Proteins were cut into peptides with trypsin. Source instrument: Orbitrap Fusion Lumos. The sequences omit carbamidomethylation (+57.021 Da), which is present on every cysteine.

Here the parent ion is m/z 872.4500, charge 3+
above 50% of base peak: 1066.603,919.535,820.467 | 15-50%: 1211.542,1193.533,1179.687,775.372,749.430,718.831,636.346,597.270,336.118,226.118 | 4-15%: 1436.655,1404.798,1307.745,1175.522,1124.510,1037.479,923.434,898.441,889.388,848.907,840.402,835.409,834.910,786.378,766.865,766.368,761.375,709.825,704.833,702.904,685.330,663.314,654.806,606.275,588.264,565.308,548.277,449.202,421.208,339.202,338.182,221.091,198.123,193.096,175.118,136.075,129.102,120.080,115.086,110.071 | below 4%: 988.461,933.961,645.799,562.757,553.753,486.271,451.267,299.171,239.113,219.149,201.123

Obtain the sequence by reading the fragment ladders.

The precursor m/z of 872.4500 at charge 3+ translates to a neutral mass of 2614.328 Da.

y series, C-terminal end first, starting from the mass of water plus a proton (19.018):
y1 175.118: +156.100 = R
y2 338.182: +163.064 = Y
y3 451.267: +113.085 = L/I
y4 565.308: +114.041 = N
y5 636.346: +71.038 = A
y6 749.430: +113.084 = L/I
y7 820.467: +71.037 = A
y8 919.535: +99.068 = V
y9 1066.603: +147.068 = F
y10 1179.687: +113.084 = L/I
y11 1307.745: +128.058 = Q
y12 1404.798: +97.053 = P
From the last y ion to the whole peptide (MH+): 1210.54 = an unassigned stretch

Reading from the N-terminal end, the b series starts at a proton (1.007):
b2 221.091: +220.084 = a gap (could be G + Y, in either order)
b3 336.118: +115.027 = D
b4 449.202: +113.084 = L/I
b5 548.277: +99.075 = V
b6 685.330: +137.053 = H
b7 786.378: +101.048 = T
b8 923.434: +137.056 = H
b9 1037.479: +114.045 = N
b10 1124.510: +87.031 = S
b11 1211.542: +87.032 = S
b13 1436.655: +225.113 = a gap (could be P + Q, in either order)

Reading, N- to C-terminus: {220.084}DLVHTHNSSPQLFVALANLYR (unresolved stretches are given as masses). I and L are not distinguished.

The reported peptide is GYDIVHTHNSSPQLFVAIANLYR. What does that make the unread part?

Gap 220.084 -> GY (220.085)
Total: 2614.329 Da calculated, 2614.328 Da from the precursor.

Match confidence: confident, 99%
Marked peaks:
mz,ion
175.12,y1
338.18,y2
451.27,y3
565.31,y4
636.35,y5
749.43,y6
820.47,y7
919.54,y8
1066.60,y9
1179.69,y10
1307.75,y11
1404.80,y12
702.90,y12²⁺
221.09,b2
336.12,b3
449.20,b4
548.28,b5
685.33,b6
786.38,b7
923.43,b8
1037.48,b9
1124.51,b10
562.76,b10²⁺
1211.54,b11
606.28,b11²⁺
654.81,b12²⁺
1436.66,b13
718.83,b13²⁺
775.37,b14²⁺
848.91,b15²⁺
898.44,b16²⁺
933.96,b17²⁺
553.75,b10-H2O²⁺
1193.53,b11-H2O
597.27,b11-H2O²⁺
645.80,b12-H2O²⁺
709.83,b13-H2O²⁺
766.37,b14-H2O²⁺
766.87,b14-NH3²⁺
193.10,a2
421.21,a4
198.12,int PQ-CO
226.12,int PQ
239.11,int HT
299.17,int IAN
339.20,int PQL
486.27,int PQLF
110.07,Imm-H
120.08,Imm-F
136.08,Imm-Y